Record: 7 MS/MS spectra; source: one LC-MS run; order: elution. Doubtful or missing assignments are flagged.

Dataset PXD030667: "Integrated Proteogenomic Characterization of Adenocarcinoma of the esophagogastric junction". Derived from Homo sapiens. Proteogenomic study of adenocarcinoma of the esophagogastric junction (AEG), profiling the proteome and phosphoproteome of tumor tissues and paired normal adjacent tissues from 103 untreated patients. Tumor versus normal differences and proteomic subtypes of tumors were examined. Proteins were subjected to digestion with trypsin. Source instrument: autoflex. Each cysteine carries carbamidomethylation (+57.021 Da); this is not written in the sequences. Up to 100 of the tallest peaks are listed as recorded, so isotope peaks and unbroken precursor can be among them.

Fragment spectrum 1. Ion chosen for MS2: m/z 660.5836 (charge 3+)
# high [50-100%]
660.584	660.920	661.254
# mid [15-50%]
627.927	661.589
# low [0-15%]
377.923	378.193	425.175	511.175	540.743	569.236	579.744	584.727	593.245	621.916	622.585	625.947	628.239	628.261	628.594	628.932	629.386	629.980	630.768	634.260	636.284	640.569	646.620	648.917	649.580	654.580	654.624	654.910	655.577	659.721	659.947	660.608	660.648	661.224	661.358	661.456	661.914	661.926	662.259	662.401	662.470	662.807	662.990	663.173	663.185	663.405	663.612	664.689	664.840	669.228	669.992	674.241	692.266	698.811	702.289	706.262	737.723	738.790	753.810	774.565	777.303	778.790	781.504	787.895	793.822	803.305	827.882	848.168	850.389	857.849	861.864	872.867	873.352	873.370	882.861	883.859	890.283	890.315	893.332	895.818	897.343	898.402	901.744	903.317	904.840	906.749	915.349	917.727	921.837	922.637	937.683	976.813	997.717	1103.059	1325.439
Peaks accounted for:
593.245,y5
584.727,y9++
706.262,y12++ +GGE
893.332,y16++
921.837,y17++ +G
425.175,b4
569.236,b6 +GS
903.317,b17++
777.303,y7-H3PO4
669.228,y11-NH3++
793.822,y15-H3PO4++
872.867,y17-H3PO4++
628.239,b12-NH3++
627.927,parent-H3PO4+++
654.580,parent-H2O+++
654.910,parent-NH3+++
660.584,parent+++
628.261,parent-H3PO4+++ isotope
628.594,parent-H3PO4+++ 2nd isotope
628.932,parent-H3PO4+++ 3rd isotope
660.920,parent+++ isotope
661.254,parent+++ 2nd isotope
661.589,parent+++ 3rd isotope
873.370,y17-H3PO4++ isotope
Suggested sequence: HGTEGSGGERHS[Phospho]DTDSDR (confidence 90%)
Error: -5.7 ppm | Neutral mass: 1978.729 Da | Cleavage: one end was not made by the enzyme

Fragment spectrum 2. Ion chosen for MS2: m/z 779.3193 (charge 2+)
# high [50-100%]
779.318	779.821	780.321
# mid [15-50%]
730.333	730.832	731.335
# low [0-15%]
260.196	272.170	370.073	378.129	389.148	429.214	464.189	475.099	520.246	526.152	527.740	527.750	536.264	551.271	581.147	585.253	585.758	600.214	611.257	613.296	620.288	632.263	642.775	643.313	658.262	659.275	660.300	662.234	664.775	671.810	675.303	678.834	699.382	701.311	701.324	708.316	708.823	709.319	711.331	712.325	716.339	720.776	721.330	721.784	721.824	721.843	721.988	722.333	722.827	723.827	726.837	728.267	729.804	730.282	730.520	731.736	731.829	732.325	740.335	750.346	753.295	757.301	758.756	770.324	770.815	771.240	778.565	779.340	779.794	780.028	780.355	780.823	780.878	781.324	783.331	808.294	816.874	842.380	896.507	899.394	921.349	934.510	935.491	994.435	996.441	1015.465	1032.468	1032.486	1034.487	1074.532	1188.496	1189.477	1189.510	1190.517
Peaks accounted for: none
Suggested sequence: unknown
Neutral mass: 1556.624 Da

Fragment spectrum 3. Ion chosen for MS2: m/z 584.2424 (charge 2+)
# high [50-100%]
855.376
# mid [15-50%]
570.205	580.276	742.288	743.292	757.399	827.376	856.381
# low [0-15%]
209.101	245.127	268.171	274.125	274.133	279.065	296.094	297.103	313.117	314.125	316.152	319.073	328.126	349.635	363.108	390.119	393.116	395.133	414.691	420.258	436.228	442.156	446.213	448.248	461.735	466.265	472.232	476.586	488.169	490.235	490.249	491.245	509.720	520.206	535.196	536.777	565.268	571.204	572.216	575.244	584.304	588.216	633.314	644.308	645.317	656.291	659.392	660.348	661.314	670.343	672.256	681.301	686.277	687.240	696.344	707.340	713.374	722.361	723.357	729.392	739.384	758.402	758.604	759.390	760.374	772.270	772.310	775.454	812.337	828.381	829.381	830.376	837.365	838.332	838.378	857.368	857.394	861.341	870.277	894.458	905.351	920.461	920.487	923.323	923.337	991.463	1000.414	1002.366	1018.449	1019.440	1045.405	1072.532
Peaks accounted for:
313.117,y2 +YM
580.276,y5 +PGI
209.101,b2 +AH
390.119,b3 +T[Phospho]
588.216,b5 +PT
742.288,b7 +PG
855.376,b8 +I
1018.449,b9 +Y
509.720,b9++
760.374,y7-H2O
490.235,b5-H3PO4
570.205,b5-H2O
644.308,b7-H3PO4
757.399,b8-H3PO4
837.365,b8-H2O
920.461,b9-H3PO4
1000.414,b9-H2O
827.376,a8
575.244,parent-H2O++
466.265,PTPGI internal
571.204,b5-H2O isotope
743.292,b7 isotope
758.402,b8-H3PO4 isotope
828.381,a8 isotope
856.381,b8 isotope
Suggested sequence: AHT[Phospho]PTPGIYM (confidence 98%)
Error: -11.0 ppm | Neutral mass: 1166.470 Da | Cleavage: one end was not made by the enzyme

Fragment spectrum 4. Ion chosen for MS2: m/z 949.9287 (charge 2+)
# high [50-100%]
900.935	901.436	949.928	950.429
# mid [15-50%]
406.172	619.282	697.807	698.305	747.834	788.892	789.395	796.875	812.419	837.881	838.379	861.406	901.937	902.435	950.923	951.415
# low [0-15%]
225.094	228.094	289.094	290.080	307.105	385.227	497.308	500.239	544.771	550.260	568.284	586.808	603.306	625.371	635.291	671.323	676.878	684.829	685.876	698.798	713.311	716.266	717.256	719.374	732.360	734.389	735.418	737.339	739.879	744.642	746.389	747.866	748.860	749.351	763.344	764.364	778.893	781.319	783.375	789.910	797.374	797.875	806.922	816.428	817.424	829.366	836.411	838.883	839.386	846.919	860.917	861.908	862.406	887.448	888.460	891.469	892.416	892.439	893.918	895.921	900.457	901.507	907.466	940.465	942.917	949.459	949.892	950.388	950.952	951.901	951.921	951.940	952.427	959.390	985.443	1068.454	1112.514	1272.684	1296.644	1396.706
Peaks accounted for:
307.105,y2 +QC
406.172,y3 +V
940.465,y8
837.881,y14++
225.094,b2 +SH
550.260,b5 +PEV
717.256,b6 +S[Phospho]
959.390,b8 +IE
697.807,b12++
796.875,b14++ +VV
860.917,b15++ +Q
289.094,y2-H2O
290.080,y2-NH3
788.892,y14-H3PO4++
829.366,y14-NH3++
619.282,b6-H3PO4
732.360,b7-H3PO4
861.406,b8-H3PO4
1296.644,b12-H3PO4
900.935,parent-H3PO4++
949.928,parent++
698.305,b12++ isotope
789.395,y14-H3PO4++ isotope
797.374,b14++ isotope
797.875,b14++ 2nd isotope
838.379,y14++ isotope
838.883,y14++ 2nd isotope
839.386,y14++ 3rd isotope
862.406,b8-H3PO4 isotope
901.436,parent-H3PO4++ isotope
901.937,parent-H3PO4++ 2nd isotope
902.435,parent-H3PO4++ 3rd isotope
950.429,parent++ isotope
950.923,parent++ 2nd isotope
Suggested sequence: SHPEVS[Phospho]IEHLGQVVQC (confidence 99%)
Error: +1.8 ppm | Neutral mass: 1897.843 Da | Cleavage: one end was not made by the enzyme

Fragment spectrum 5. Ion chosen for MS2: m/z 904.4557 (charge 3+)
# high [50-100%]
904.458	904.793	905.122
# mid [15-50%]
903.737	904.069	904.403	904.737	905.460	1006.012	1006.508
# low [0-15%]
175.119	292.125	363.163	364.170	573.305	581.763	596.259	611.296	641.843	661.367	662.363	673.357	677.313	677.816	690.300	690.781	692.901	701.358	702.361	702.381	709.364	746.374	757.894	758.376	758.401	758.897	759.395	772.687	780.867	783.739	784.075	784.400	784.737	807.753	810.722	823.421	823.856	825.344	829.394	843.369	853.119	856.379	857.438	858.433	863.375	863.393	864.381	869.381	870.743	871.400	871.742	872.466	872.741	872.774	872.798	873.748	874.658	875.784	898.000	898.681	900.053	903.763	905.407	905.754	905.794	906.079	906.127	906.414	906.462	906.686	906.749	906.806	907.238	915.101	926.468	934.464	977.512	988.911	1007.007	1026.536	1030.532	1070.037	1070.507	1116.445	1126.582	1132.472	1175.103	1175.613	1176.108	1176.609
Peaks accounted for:
175.119,y1 +R
661.367,y5
709.364,y11++
757.894,y12++ +P
1006.012,y17++
1070.037,y18++ +Q
1126.582,y19++ +L
1175.103,y20++ +P
292.125,b3 +SGF
363.163,b4 +A
573.305,b6 +PL
701.358,b7 +Q
926.468,b9 +PQ
825.344,y6-NH3
904.458,parent+++
702.361,b7 isotope
758.401,y12++ isotope
758.897,y12++ 2nd isotope
759.395,y12++ 3rd isotope
904.793,parent+++ isotope
905.122,parent+++ 2nd isotope
905.460,parent+++ 3rd isotope
1006.508,y17++ isotope
1007.007,y17++ 2nd isotope
1175.613,y20++ isotope
1176.108,y20++ 2nd isotope
1176.609,y20++ 3rd isotope
Suggested sequence: SGFAPLQPQAAEPPPRPKT[Phospho]PEIFR (confidence 90%)
Error: -6.6 ppm | Neutral mass: 2710.345 Da | Cleavage: one end was not made by the enzyme

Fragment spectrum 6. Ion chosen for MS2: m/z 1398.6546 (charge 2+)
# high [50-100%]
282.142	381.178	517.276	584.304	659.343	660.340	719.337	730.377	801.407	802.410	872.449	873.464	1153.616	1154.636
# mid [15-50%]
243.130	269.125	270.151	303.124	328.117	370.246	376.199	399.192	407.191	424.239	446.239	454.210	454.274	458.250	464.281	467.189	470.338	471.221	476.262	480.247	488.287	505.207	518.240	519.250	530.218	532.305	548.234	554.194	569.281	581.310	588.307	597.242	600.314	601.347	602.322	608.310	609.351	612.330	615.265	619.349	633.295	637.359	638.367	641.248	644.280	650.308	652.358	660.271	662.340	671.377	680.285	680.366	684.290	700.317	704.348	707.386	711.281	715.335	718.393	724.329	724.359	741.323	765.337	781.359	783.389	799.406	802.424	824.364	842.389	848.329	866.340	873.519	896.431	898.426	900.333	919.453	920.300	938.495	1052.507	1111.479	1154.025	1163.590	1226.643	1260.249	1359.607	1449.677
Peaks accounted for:
446.239,y4
517.276,y5 +A
588.307,y6 +A
659.343,y7 +A
730.377,y8 +A
801.407,y9 +A
872.449,y10 +A
1153.616,y13 +PLA
602.322,b6
1359.607,y15-H2O
584.304,b6-H2O
802.410,y9 isotope
Suggested sequence: VLNTSSLESATDEAGS[Phospho]PLAAAAAAAAAER as its M+1 isotope (confidence 70%)
Neutral mass: 2795.295 Da (M+1 peak)

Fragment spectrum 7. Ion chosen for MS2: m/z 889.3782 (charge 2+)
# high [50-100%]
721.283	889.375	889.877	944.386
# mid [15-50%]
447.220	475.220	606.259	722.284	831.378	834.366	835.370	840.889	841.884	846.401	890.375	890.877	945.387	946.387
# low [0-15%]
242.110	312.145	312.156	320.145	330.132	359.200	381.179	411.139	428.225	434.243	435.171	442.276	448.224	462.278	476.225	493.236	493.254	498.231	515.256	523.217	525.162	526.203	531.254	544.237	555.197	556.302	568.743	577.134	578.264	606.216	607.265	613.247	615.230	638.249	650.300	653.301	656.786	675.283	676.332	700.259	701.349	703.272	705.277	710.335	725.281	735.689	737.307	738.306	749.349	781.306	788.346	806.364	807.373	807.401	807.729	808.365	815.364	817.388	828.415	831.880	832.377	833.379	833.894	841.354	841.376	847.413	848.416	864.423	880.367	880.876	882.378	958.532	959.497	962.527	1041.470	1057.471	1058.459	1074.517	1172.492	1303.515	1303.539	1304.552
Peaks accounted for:
359.200,y3 +PSR
526.203,y4 +S[Phospho]
700.259,y6 +SS
944.386,y8 +PF
1057.471,y9 +L
1172.492,y10 +D
1303.539,y11 +M
312.156,b3 +PVD
475.220,b4 +Y
606.259,b5 +M
721.283,b6 +D
834.366,b7 +L
428.225,y4-H3PO4
515.256,y5-H3PO4
749.349,y7-H3PO4
846.401,y8-H3PO4
959.497,y9-H3PO4
1074.517,y10-H3PO4
725.281,y12-NH3++
703.272,b6-H2O
447.220,a4
578.264,a5
880.367,parent-H2O++
889.375,parent++
525.162,DYMD internal
448.224,a4 isotope
476.225,b4 isotope
607.265,b5 isotope
722.284,b6 isotope
835.370,b7 isotope
880.876,parent-H2O++ isotope
889.877,parent++ isotope
890.375,parent++ 2nd isotope
890.877,parent++ 3rd isotope
945.387,y8 isotope
946.387,y8 2nd isotope
1304.552,y11 isotope
Suggested sequence: PVDYMDLPFSSS[Phospho]PSR (confidence 95%)
Error: -0.6 ppm | Neutral mass: 1776.742 Da | Cleavage: one end was not made by the enzyme